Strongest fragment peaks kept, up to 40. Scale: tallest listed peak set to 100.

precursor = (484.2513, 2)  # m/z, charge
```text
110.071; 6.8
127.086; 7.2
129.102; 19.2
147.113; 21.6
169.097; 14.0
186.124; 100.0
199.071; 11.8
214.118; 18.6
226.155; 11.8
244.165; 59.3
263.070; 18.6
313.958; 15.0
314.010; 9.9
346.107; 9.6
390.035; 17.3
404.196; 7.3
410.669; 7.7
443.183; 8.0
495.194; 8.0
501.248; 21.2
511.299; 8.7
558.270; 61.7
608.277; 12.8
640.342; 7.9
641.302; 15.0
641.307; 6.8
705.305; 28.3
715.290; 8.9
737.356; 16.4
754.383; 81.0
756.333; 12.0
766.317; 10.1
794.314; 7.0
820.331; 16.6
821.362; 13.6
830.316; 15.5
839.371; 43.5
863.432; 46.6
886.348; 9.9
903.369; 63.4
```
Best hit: NVNENHLK
Chance of being right: 99%
PTMs: none; Elemental formula: C40H66N14O14; Mass error: -0.3 ppm; Intensity explained: 33%; Cleavages seen: 4 of 7; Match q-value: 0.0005; Residues whose order the peaks leave open: N1-V2, N5-L7
Annotated peaks:
```text
110.071; 6.8 Imm-H
127.086; 7.2 ?
129.102; 19.2 y1-H2O
147.113; 21.6 y1
169.097; 14.0 ?
186.124; 100.0 a2
199.071; 11.8 ?
214.118; 18.6 b2
226.155; 11.8 ?
244.165; 59.3 ?
263.070; 18.6 ?
313.958; 15.0 ?
314.010; 9.9 ?
346.107; 9.6 ?
390.035; 17.3 ?
404.196; 7.3 ?
410.669; 7.7 ?
443.183; 8.0 ?
495.194; 8.0 internal-NENH
501.248; 21.2 ?
511.299; 8.7 y4
558.270; 61.7 ?
608.277; 12.8 ?
640.342; 7.9 y5
641.302; 15.0 ?
641.307; 6.8 ?
705.305; 28.3 ?
715.290; 8.9 ?
737.356; 16.4 y6-NH3
754.383; 81.0 y6
756.333; 12.0 ?
766.317; 10.1 ?
794.314; 7.0 ?
820.331; 16.6 ?
821.362; 13.6 ?
830.316; 15.5 ?
839.371; 43.5 ?
863.432; 46.6 ?
886.348; 9.9 ?
903.369; 63.4 ?
```

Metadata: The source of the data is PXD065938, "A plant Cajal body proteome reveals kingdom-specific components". Sample organism: Nicotiana benthamiana. Experimental condition: material: leaf nuclear fractions and isolated Cajal bodies; extract: fluorescence-activated sorted nuclei and particles, crosslink reversed; method: label-free, Orbitrap Exploris 480, top20 HCD; pooled peak list. Protease for the digest: trypsin. Fragment peaks have been charge-reduced to 1+ wherever their charge could be determined.